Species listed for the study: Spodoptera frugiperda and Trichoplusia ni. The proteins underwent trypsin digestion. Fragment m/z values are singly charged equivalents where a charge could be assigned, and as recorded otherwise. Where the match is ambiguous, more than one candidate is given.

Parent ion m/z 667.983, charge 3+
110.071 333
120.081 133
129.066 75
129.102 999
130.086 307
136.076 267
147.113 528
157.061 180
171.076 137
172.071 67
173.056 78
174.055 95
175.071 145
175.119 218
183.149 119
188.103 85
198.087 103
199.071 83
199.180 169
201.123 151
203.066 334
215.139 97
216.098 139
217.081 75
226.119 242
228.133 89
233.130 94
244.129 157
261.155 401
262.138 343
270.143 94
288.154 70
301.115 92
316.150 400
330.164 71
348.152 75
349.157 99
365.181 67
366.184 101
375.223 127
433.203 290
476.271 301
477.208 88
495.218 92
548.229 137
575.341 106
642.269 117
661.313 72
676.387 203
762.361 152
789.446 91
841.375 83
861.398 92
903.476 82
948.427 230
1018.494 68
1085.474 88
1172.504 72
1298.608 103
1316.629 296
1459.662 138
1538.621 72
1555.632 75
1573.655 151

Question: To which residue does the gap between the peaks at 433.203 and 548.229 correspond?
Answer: A difference of 115.026 is observed; it matches asparagine (N) with deamidation, residue mass 115.027.

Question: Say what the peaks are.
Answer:
| m/z | ion |
|---|---|
| 129.102 | y1-18 |
| 147.113 | y1 |
| 261.155 | y2 |
| 316.150 | b3 |
| 203.066 | b2 |
| 110.071 | immonium H |
| 130.086 | y1-17 |
| 433.203 | y4 |
| 244.129 | y2-17 |
| 762.361 | y7 |
| 175.071 | a2 |
| 1459.662 | y14 |
| 548.229 | y5 |
| 301.115 | NGE internal |
| 661.313 | y6 |
| 330.164 | TLN(+0.98) internal |
| 288.154 | a3 |

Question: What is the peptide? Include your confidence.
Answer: SDILNGETSHSVTLN(+0.98)GDNK [98%]

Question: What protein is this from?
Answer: Gem-associated protein 5 (LOC118263628, A0A9R0EAD6, Spodoptera frugiperda), residues 1256 to 1274.

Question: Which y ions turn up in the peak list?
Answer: y1, y2, y4, y5, y6, y7 and y14.